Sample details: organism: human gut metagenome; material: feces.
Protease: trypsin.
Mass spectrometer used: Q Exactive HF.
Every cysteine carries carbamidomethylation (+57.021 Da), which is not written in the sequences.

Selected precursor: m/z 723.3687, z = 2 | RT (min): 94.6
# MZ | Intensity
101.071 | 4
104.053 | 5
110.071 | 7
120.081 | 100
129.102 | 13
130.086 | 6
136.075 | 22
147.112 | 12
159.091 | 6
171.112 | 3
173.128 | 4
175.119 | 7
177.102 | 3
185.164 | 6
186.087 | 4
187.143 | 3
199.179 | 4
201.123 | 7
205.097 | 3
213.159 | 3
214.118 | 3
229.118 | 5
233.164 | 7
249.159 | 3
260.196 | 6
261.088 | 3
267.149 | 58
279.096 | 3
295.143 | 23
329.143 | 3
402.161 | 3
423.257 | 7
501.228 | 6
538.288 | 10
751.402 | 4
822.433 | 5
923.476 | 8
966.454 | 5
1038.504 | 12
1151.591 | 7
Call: FFIDTANVDYIK, probability 99%
PTMs: none
Elemental formula: C69H100N14O20
Monoisotopic mass: 1444.7238 Da
Explained intensity: 79%
Bond coverage: 9 of 11
Fragment ions: imm F at 120.08, a2 at 267.15, b2 at 295.14, imm Y at 136.08, y1-H2O at 129.10, y1 at 147.11, y9 at 1038.50, y4 at 538.29, y8 at 923.48, int(ID-CO) at 201.12, y10 at 1151.59, y3 at 423.26, y2 at 260.20, y1-NH3 at 130.09, int(ID) at 229.12, y7 at 822.43, int(AN) at 186.09, y6 at 751.40, int(DY) at 279.10, int(DTAN) at 402.16, int(NVD) at 329.14, int(NV) at 214.12